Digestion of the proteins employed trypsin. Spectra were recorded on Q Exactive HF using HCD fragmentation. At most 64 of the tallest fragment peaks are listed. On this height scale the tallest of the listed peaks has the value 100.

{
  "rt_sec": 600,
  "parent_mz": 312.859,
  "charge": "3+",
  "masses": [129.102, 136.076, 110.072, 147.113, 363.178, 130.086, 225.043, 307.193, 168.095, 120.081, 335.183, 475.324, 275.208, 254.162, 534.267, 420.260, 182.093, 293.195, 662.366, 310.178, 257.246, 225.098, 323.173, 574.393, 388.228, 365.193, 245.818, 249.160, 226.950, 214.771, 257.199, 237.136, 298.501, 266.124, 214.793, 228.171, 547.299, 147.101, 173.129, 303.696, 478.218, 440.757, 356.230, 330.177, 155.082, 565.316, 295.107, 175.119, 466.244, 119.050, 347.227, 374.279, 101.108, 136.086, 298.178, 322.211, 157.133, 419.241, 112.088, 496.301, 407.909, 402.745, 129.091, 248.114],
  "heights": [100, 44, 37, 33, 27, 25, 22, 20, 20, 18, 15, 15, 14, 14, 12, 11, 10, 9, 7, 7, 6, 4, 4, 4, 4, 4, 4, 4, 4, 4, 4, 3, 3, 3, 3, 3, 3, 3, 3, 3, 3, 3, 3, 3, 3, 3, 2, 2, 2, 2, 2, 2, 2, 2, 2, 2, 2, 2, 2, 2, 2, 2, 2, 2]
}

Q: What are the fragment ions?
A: 147.113 y1+ +K; 275.208 y2+ +K; 374.279 y3+ +V; 475.324 y4+ +T; 574.393 y5+ +V; 356.230 y6++ +H; 420.260 y8++ +GA; 155.082 b2+ +PG; 363.178 b4+ +AH; 182.093 b4++; 662.366 b7+ +VTV; 129.102 y1-H2O+; 130.086 y1-NH3+; 257.199 y2-H2O+; 347.227 y6-H2O++; 335.183 a4+; 266.124 int GAH; 365.193 int GAHV; 101.108 immonium K; 110.072 immonium H

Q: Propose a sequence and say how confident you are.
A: PGAHVTVKK (prob. 99%)

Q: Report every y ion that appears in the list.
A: y1, y2, y3, y4, y5, y6 and y8.

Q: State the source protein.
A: Heterogeneous nuclear ribonucleoproteins A2/B1 (Hnrnpa2b1, O88569), residues 105 to 113.

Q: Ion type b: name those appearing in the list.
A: b2, b4 and b7.